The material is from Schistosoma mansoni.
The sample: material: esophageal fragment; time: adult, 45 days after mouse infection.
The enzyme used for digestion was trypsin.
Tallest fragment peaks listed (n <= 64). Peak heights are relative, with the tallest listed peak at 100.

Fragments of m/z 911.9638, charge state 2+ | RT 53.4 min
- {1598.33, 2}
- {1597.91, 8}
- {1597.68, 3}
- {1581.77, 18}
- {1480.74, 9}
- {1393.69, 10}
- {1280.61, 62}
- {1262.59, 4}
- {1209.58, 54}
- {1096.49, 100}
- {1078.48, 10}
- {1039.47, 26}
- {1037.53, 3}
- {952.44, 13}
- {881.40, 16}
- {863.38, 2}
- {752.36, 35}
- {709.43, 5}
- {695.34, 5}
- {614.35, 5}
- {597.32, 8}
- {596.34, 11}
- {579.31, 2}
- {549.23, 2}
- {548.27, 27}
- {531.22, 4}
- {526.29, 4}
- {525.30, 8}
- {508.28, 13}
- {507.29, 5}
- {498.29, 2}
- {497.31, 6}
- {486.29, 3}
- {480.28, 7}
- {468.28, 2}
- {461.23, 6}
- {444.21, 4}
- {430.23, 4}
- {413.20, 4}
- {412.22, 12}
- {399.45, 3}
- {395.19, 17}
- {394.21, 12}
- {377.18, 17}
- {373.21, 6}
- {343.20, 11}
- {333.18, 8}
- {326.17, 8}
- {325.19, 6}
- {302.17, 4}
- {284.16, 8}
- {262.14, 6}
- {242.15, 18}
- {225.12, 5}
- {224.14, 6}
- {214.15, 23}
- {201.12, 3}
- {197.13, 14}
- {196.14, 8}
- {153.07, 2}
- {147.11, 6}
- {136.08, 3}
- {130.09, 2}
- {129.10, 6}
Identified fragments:
- y11, 1096.49
- y13, 1280.61
- y12, 1209.58
- y7, 752.36
- y5, 548.27
- y10, 1039.47
- a2, 214.15
- b2, 242.15
- y16, 1581.77
- y8, 881.40
- y9, 952.44
- b4-H2O, 412.22
- b6-H2O, 596.34
- b3, 343.20
- y11-H2O, 1078.48
- y14, 1393.69
- y3, 333.18
- b3-NH3, 326.17
- b6-NH3, 597.32
- b5-H2O, 525.30
- int(LTS-H2O), 284.16
- b3-H2O, 325.19
- y4, 461.23
- y1, 147.11
- y1-H2O, 129.10
- int(TSIA), 373.21
- b2-H2O, 224.14
- y2, 262.14
- b6, 614.35
- b7-H2O, 709.43
- y6, 695.34
- b2-NH3, 225.12
- b4, 430.23
- y4-NH3, 444.21
- b4-NH3, 413.20
- y13-H2O, 1262.59
- b5-NH3, 526.29
- int(LTS), 302.17
- int(SI), 201.12
- y1-NH3, 130.09
- y8-H2O, 863.38
Match: QLTSIAIGSAEGFSQADK
Certainty: almost certain, 99%
Formula: C78H127N21O29 | Share of listed intensity explained: 80% | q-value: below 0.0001 | Observed mass: 1821.913 Da | Order taken from the database: Q1-L2